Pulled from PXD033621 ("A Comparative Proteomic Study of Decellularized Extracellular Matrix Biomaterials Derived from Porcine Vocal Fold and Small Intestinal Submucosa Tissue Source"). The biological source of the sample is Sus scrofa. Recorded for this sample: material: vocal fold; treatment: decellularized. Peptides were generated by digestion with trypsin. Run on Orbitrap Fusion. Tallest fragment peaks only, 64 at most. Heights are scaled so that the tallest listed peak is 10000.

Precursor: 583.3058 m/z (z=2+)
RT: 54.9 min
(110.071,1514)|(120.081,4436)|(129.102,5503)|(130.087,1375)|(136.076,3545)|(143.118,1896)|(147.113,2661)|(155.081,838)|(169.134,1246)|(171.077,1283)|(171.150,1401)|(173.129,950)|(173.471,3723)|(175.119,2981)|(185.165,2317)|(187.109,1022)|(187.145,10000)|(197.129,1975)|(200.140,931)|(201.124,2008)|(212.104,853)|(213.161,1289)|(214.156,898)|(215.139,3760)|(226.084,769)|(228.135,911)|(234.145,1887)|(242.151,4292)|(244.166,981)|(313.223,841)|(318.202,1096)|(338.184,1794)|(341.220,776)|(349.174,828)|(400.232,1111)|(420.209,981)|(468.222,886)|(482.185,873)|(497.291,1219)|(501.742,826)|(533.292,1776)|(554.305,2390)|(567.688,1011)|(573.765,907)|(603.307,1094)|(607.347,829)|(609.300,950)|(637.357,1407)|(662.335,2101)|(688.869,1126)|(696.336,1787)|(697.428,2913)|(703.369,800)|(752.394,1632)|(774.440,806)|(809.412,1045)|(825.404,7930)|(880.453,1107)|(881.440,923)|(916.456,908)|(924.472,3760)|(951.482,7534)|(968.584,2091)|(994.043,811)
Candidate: GALVYELADSK (prob. 99%)
Molecular formula: C52H84N12O18
Error: -4.8 ppm
Share of listed intensity explained: 31%
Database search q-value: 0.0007
Order taken from the database: G1-L3
Identified fragments: {"y1-H2O": 129.102, "y1-NH3": 130.087, "immonium Y": 136.076, "y1": 147.113, "a3": 214.156, "y2": 234.145, "b3": 242.151, "a4": 313.223, "b4": 341.220, "y3": 349.174, "y4": 420.209, "y5": 533.292, "y6": 662.335, "y7": 825.404, "y8": 924.472}